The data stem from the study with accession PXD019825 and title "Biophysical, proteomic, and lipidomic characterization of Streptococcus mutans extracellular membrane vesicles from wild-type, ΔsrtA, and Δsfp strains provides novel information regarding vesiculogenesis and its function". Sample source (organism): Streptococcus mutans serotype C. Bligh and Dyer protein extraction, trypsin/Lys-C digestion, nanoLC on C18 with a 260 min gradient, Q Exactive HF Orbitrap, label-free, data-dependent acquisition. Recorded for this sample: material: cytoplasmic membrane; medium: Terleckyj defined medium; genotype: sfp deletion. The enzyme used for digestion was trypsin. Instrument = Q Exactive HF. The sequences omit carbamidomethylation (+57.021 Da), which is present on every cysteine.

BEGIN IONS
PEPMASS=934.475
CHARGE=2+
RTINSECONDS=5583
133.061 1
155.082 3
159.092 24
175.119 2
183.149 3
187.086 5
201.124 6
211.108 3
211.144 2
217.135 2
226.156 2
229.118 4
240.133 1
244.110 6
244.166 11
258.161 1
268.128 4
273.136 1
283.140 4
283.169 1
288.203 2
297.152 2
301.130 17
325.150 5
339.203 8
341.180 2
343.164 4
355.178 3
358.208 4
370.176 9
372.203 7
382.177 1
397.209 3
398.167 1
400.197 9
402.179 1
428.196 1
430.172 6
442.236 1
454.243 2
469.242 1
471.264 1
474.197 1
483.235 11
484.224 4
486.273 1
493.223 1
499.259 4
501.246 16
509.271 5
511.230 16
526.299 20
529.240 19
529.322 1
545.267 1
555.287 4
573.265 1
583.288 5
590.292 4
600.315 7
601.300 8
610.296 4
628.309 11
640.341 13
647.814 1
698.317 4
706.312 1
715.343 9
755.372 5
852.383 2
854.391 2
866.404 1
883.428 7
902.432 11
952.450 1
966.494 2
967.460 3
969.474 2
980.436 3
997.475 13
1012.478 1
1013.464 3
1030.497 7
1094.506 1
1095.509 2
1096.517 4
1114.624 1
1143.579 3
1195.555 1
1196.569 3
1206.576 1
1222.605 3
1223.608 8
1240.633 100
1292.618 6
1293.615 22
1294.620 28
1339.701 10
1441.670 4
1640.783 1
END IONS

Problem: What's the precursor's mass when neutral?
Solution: By the relation M = (m/z − 1.00728) × 2, M is 1866.935 Da.

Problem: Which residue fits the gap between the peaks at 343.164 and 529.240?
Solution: Observed 186.076, residue mass 186.079, matched to tryptophan (W).

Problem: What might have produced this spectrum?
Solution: EVGGWVPLQFDNPANPK, probability 99%

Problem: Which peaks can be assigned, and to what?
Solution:
mz,ion
159.092,imm(W)
183.149,internal PL-CO
201.124,a2
211.108,b2-H2O
211.144,internal PL
226.156,y2-H2O
229.118,b2
244.110,internal GW
244.166,y2
268.128,b3-H2O
283.140,internal NPA
301.130,internal GGW
325.150,b4-H2O
339.203,internal PLQ
341.180,y3-NH3
343.164,b4
358.208,y3
398.167,internal DNPA
400.197,internal VGGW
474.197,internal FDNP
486.273,internal PLQF
501.246,a5
509.271,y5-NH3
511.230,b5-H2O
526.299,y5
529.240,b5
600.315,a6
601.300,internal PLQFD
610.296,b6-H2O
628.309,b6
640.341,y6
715.343,internal PLQFDN
755.372,y7
902.432,y8
1012.478,y9-H2O
1013.464,y9-NH3
1030.497,y9
1143.579,y10
1223.608,y11-NH3
1240.633,y11
1339.701,y12
Likely interfering peptide: VGDGPFPTELFDQTGER/2 at m/z 932.94, with y1 175.119, b6 573.265, y5 590.292, y7 852.383, y9 1094.506, y10 1195.555, y11 1292.618